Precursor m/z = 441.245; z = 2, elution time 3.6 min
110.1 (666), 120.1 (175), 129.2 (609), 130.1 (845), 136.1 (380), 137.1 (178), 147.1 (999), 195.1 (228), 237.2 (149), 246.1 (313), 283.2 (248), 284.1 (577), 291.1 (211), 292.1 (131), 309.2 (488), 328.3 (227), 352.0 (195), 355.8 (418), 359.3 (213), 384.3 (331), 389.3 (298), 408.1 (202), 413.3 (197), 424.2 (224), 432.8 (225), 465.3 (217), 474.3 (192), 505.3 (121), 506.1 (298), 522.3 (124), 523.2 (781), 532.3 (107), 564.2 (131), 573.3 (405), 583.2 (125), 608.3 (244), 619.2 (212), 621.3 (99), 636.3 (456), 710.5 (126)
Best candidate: NGHVDIVK
Assignment confidence: almost certain, 99%
PTMs: none | Chemical formula: C38H64N12O12 | Explained intensity: 58% | Bonds covered: 7 of 7 | Neutral mass: 880.475 Da
Assigned peaks: immonium H at 110.1; y1-H2O at 129.2; y1 at 147.1; y2 at 246.1; b3-H2O at 291.1; b3 at 309.2; y6 2+ at 355.8; y3 at 359.3; y7 2+ at 384.3; b4 at 408.1; y4 at 474.3; b5-NH3 at 506.1; b5 at 523.2; y5 at 573.3; a6 at 608.3; b6-NH3 at 619.2; b6 at 636.3; y6 at 710.5

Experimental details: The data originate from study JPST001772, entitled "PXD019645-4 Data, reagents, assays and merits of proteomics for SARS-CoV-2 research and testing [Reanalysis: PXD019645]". The digesting enzyme was trypsin. Mass spectrometer: Orbitrap Fusion Lumos. Expect fragment mass errors of up to 0.5 m/z.